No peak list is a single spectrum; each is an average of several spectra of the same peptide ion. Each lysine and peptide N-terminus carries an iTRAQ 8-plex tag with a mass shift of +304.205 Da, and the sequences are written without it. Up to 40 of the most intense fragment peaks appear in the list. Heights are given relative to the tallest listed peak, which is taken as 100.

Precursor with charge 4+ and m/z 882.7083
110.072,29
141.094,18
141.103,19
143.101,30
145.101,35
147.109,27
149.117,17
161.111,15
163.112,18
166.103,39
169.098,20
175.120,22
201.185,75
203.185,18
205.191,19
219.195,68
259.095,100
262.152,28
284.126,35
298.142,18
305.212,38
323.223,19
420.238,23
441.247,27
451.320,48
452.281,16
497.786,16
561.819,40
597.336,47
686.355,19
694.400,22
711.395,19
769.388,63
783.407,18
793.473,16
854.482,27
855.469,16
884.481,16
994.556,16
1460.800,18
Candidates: {"HGGPEVLQAVEFTPADPAEN(deam)EIQVENK": "90%"}
Modified residues: deamidation on N20; Calculated mass: 3526.8041 Da; Protein match: Quinone oxidoreductase 1 (qorA, P28304); Order not shown by the fragments: H1-V6, V10-E11, F12-Q23, E25-N26
Fragment annotation: 110.072 imm. H; 284.126 internal GPE; 298.142 internal PAE; 305.212 whole tag; 441.247 b6(2+); 451.320 y1; 497.786 b7(2+); 561.819 b8(2+); 597.336 b9(2+); 694.400 y3; 711.395 b11(2+); 793.473 y4; 994.556 b7

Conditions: Taxonomy: Escherichia coli. Ion dissociation was performed by HCD.